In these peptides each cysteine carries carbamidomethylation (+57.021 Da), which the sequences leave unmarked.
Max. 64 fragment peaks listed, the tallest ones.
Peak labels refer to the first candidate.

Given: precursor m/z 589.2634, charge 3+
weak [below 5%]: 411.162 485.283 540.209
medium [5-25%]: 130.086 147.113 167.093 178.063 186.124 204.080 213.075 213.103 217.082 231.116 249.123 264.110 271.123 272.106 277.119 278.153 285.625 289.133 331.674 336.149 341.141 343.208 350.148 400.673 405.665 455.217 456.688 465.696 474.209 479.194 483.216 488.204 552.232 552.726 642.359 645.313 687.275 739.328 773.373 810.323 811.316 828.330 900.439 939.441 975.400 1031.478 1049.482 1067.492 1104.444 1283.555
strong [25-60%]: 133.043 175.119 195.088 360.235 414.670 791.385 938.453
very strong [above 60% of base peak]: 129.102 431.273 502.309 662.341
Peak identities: y1 = 175.119 | y3 = 360.235 | y4 = 431.273 | y5 = 502.309 | y6 = 662.341 | y6^2 = 331.674 | y7 = 791.385 | y8 = 938.453 | y9 = 1067.492 | y13^2 = 739.328 | b2 = 289.133 | b4 = 483.216 | b5^2 = 285.625 | b6^2 = 350.148 | b7 = 828.330 | b7^2 = 414.670 | b8 = 975.400 | b8^2 = 488.204 | b9 = 1104.444 | b9^2 = 552.726 | y3-NH3 = 343.208 | y5-NH3 = 485.283 | y6-NH3 = 645.313 | y7-H2O = 773.373 | y9-H2O = 1049.482 | b2-H2O = 271.123 | b2-NH3 = 272.106 | b5-H2O = 552.232 | b6-H2O^2 = 341.141 | b7-H2O = 810.323 | b7-H2O^2 = 405.665 | b8-H2O^2 = 479.194 | a1 = 133.043 | a4 = 455.217 | internal-GH-CO = 167.093 | internal-KG = 186.124 | internal-GH = 195.088 | internal-SE = 217.082 | internal-EF-CO = 249.123 | internal-EF = 277.119 | internal-GHSE = 411.162
Best candidate: CKGHSEEFECAAGKR
Confidence in the match: good, 90%
Next best: KCGHSEEFECAAGKR - speculative, 5%
Two adjacent residues could be the other way round.
Formula: C71H112N24O25S2
Calculated mass: 1764.7672 Da
Precursor mass error: +0.7 ppm
Bonds covered: 11 of 14
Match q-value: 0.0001
Protein match: Uncharacterized protein (DPMN_031324, A0A9D4RH80)
Order taken from the database: C1-K2, G3-H4, G13-K14

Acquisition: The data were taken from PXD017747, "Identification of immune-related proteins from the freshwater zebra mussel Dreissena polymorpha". Sample source (organism): Dreissena polymorpha. Proteins were subjected to digestion with trypsin. The mass spectrometer used for acquisition was Q Exactive HF.